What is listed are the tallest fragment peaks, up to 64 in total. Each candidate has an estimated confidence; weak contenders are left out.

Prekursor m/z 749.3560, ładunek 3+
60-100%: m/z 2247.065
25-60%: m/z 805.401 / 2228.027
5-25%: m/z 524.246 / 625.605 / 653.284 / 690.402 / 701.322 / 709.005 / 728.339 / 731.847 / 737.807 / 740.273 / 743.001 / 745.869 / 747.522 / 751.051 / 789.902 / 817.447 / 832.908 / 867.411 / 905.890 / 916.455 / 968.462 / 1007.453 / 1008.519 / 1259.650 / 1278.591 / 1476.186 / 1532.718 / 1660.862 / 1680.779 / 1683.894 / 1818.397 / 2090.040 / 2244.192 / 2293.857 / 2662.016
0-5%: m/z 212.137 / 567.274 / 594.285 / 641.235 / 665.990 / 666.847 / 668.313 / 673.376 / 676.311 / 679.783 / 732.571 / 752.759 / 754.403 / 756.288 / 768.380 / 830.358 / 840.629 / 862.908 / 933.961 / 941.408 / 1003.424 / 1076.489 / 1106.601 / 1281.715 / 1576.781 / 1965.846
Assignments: 524.25 y4; 653.28 y5; 867.41 y7; 968.46 y8; 690.40 b6; 805.40 b7; 1278.59 b11; 673.38 b6-NH3; 916.46 b8-H2O; 731.85 b13-H2O(2+)
Sequences that fit:
  PPRPEIDEDTQTTLEDFSR | 90%
Formula: C95H148N26O37
Matched intensity: 25%
Organism: Homo sapiens
Stretches of unproven order: P1-I6, E8-Q11, T13-L14, D16-R19

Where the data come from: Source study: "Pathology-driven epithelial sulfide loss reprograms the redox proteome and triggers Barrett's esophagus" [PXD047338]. Sample source (organism): Homo sapiens. Experimental condition: material: esophageal biopsy. Cleavage enzyme: trypsin. MS instrument: timsTOF Pro 2.